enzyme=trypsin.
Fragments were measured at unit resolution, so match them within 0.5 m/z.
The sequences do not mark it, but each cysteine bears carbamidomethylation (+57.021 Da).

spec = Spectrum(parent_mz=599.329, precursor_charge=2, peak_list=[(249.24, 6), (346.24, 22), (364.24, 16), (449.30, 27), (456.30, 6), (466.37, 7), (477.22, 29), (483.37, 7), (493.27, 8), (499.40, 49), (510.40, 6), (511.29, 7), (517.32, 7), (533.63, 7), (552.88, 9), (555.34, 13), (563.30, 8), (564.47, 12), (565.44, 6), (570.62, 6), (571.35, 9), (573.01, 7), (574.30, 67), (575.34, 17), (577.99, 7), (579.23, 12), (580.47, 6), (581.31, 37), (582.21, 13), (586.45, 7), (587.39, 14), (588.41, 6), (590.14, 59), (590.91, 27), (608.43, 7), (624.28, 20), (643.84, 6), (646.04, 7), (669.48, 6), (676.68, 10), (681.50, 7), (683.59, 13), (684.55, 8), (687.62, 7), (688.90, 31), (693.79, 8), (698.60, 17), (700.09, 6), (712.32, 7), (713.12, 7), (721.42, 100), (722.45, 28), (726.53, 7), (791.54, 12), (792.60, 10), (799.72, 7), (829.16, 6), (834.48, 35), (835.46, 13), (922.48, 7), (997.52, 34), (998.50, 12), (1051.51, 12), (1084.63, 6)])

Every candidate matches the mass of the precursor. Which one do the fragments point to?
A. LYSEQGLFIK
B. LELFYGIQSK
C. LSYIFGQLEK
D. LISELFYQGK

LSYIFGQLEK, choice C.

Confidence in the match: very strong, 99%
Identified fragments: [(346.24, "b3-H2O"), (364.24, "b3"), (449.30, "a4"), (477.22, "b4"), (499.40, "y8 2+"), (517.32, "y4"), (574.30, "y5"), (575.34, "y5 M+1"), (590.14, "p-H2O 2+"), (624.28, "b5"), (721.42, "y6"), (722.45, "y6 M+1"), (834.48, "y7"), (835.46, "y7 M+1"), (922.48, "b8"), (997.52, "y8"), (998.50, "y8 M+1"), (1051.51, "b9"), (1084.63, "y9")]